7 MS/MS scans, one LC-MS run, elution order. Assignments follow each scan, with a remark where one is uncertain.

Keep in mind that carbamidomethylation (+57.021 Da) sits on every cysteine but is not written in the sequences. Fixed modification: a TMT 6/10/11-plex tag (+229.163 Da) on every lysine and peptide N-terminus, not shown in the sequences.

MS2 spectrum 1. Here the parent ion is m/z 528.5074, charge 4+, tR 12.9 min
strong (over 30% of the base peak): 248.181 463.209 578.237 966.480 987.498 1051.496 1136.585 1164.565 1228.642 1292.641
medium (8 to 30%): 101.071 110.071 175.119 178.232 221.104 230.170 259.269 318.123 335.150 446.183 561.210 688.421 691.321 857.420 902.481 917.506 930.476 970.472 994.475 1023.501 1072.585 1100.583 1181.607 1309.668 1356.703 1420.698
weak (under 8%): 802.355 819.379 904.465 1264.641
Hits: no peptide assigned

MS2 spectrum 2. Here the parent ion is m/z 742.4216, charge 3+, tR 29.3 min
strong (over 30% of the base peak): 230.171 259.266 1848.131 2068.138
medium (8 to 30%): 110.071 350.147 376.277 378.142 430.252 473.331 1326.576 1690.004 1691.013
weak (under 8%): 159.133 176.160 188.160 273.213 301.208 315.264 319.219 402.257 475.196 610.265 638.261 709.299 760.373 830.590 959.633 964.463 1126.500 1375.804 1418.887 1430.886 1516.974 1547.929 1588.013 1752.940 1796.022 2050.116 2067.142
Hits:
  AM(ox)SPQFSTLPFQRIK	45%
Assignments:
* 376.28 = y1
* 1691.01 = y12
* 301.21 = b1
* 760.37 = b5
* 273.21 = a1
* 230.17 = tag ion

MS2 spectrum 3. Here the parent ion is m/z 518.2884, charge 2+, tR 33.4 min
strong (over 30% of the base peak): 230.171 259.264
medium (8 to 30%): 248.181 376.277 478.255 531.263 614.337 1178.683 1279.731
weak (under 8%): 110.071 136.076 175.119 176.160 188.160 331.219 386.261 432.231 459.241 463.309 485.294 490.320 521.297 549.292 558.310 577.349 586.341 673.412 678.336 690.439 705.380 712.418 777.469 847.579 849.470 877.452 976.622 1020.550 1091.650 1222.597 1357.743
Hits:
  NDVFVGR	55%
Assignments:
* 175.12 = y1
* 577.35 = y5
* 459.24 = b2
* 558.31 = b3
* 705.38 = b4
* 230.17 = tag ion

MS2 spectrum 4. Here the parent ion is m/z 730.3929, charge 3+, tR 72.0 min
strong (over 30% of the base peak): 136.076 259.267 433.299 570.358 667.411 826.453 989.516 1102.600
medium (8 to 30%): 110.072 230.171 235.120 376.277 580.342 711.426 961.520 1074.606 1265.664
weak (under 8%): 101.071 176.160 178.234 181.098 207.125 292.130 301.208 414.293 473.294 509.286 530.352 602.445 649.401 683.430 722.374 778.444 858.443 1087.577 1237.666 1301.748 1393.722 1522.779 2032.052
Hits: no reliable match

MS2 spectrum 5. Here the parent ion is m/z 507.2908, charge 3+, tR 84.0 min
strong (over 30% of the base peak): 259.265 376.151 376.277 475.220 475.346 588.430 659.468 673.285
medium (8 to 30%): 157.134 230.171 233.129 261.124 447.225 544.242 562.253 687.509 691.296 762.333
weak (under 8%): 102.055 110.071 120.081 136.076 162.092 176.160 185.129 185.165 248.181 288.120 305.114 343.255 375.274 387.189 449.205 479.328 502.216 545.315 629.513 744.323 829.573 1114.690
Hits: unknown

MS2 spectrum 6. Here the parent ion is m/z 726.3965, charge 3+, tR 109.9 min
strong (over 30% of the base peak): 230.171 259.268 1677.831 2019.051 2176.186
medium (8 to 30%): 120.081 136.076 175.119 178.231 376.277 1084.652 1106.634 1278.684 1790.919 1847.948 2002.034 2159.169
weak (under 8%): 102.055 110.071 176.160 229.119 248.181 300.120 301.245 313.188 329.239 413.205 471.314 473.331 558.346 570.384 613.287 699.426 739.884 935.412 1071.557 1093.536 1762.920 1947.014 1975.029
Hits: no reliable match

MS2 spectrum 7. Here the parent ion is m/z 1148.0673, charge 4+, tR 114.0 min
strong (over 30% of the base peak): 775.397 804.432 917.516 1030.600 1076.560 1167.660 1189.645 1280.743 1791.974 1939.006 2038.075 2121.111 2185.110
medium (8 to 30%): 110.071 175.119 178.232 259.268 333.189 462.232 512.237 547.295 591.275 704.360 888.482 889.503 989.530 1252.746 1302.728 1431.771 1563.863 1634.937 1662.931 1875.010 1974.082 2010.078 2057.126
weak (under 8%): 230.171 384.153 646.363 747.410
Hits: unassigned

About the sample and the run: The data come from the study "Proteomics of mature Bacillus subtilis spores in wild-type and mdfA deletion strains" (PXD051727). Sample organism: Bacillus subtilis PY79. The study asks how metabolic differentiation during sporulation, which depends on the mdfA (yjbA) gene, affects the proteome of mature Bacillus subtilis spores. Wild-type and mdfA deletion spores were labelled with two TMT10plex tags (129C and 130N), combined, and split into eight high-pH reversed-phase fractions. Recorded for this sample: strain: PY79; material: mature spores; extract: high pH reversed-phase peptide fraction; fraction: 3. Digestion was done with trypsin. The experiment used Orbitrap Fusion as its mass spectrometer.